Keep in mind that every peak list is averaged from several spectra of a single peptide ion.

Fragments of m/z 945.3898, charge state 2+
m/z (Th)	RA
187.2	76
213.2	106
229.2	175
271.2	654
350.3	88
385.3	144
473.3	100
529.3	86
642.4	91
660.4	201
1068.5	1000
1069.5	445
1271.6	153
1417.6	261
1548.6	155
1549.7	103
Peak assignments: b3 = 271.2; b5 = 473.3; y9 = 1068.5; y9 M+1 = 1069.5; y12 = 1417.6; y13 = 1548.6; y13 M+1 = 1549.7
What it could be: {"AQAAMFSDPNMAMDMMK": "very likely, 90%"}
Theoretical neutral mass: 1888.7650 Da | Intensity explained: 71%

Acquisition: Derived from Zea mays. MS2 fragmentation method: HCD. Fragment masses are of low resolution, good to about 0.5 m/z.